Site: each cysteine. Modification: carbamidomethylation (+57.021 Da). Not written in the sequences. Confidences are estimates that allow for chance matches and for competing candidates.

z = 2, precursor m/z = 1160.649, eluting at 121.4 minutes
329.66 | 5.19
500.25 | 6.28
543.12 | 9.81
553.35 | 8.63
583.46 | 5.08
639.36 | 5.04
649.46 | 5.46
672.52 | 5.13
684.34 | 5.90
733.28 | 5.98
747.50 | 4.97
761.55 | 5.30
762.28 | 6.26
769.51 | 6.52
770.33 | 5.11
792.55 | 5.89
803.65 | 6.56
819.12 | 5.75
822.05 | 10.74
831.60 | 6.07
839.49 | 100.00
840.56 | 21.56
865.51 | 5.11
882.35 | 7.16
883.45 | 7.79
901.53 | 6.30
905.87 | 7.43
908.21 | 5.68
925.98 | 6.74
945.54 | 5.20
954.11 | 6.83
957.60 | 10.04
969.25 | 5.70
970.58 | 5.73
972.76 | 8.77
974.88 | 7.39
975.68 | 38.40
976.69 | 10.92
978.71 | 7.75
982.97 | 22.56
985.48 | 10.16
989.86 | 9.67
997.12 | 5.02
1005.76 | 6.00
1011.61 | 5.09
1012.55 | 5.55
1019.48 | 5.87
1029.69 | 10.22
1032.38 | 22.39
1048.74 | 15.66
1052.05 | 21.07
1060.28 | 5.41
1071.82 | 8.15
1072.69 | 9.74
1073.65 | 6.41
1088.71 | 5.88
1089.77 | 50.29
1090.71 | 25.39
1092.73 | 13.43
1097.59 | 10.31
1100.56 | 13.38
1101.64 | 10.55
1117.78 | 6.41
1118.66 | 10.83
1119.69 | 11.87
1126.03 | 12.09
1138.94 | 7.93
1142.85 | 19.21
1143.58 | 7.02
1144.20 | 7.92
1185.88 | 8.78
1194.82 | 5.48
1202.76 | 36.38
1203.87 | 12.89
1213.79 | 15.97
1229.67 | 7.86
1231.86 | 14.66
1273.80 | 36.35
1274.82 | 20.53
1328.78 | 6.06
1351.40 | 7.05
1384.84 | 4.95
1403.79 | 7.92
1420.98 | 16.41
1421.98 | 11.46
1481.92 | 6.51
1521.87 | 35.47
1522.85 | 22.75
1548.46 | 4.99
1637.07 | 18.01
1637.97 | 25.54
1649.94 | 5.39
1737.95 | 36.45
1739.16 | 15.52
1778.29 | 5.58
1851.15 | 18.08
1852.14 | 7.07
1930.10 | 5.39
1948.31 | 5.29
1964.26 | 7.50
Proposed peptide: GAEVILTDTFALNK[Label:13C(6)15N(2)]PAQGLFAK[Label:13C(6)15N(2)] - high
Modifications: a heavy SILAC label on K14 and a heavy SILAC label on K22
Bonds covered: 14 of 21
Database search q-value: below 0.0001
Organism: Staphylococcus aureus
Peak annotations: y8 = 839.49; y9 = 975.68; y10 = 1089.77; y11 = 1202.76; y12 = 1273.80; y13 = 1420.98; y14 = 1521.87; y14++ = 761.55; y15 = 1637.07; y15++ = 819.12; y16 = 1737.95; y17 = 1851.15; y18 = 1964.26; y18++ = 982.97; y19++ = 1032.38; b6 = 583.46; b7 = 684.34; b11 = 1118.66; b12 = 1231.86; b14 = 1481.92; b16 = 1649.94; b19 = 1948.31; y9-H2O = 957.60; y10-H2O = 1071.82; y10-NH3 = 1072.69; y11-NH3 = 1185.88; y13-NH3 = 1403.79; b10-H2O = 1029.69; b11-H2O = 1100.56; b12-H2O = 1213.79; b13-NH3 = 1328.78; b19-H2O = 1930.10; a10 = 1019.48; y8 iso1 = 840.56; y9 iso1 = 976.69; y10-NH3 iso1 = 1073.65; y10 iso1 = 1090.71; b11-H2O iso1 = 1101.64; y11 iso1 = 1203.87; y12 iso1 = 1274.82; y13 iso1 = 1421.98; y14 iso1 = 1522.85; y17 iso1 = 1852.14

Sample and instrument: Species: Staphylococcus aureus subsp. aureus str. Newman. Cleavage enzyme: trypsin. Fragmentation mode: CID. Fragments were measured at unit resolution, so match them within 0.5 m/z.